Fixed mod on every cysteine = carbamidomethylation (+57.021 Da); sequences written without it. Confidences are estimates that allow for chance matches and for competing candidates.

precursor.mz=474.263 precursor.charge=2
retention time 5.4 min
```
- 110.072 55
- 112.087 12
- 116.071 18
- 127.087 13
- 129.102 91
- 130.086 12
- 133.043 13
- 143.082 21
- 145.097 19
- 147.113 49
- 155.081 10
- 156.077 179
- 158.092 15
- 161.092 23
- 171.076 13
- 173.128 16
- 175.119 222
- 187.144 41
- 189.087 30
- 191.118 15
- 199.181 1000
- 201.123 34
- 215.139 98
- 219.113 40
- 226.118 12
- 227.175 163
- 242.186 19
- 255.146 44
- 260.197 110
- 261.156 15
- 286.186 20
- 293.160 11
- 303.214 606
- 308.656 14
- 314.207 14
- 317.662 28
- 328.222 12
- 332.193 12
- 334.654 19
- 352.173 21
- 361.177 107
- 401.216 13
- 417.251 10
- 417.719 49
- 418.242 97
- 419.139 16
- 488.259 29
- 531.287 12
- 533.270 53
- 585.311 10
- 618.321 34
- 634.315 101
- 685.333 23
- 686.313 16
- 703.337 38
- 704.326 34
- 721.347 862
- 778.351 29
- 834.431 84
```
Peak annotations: 175.119 y(1) +R; 303.214 y(2) +K; 418.242 y(3) +D; 533.270 y(4) +D; 634.315 y(5) +T; 317.662 y(5)^2; 721.347 y(6) +S; 361.177 y(6)^2; 834.431 y(7) +I; 417.719 y(7)^2; 227.175 b(2) +LI; 314.207 b(3) +S; 158.092 y(1)-NH3; 286.186 y(2)-NH3; 401.216 y(3)-NH3; 308.656 y(5)-H2O^2; 703.337 y(6)-H2O; 704.326 y(6)-NH3; 352.173 y(6)-H2O^2; 199.181 a(2); 161.092 internal ST-CO; 171.076 internal ST-H2O; 173.128 internal IS-CO; 189.087 internal ST; 201.123 internal IS; 419.139 internal STDD; 112.087 imm R-NH3
Possible peptides:
- LISTDDKR | 99%
Mods: none
Formula: C39H70N12O15
Intensity explained: 77%
Residues the ladder does not order: none

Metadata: Organism(s): Chlamydomonas reinhardtii. Sample details: strain: 21gr (CC-1690, mt+); genotype: wild type; material: cilia. Enzyme used for proteolysis: trypsin. How were the spectra acquired? On Q Exactive HF, using HCD.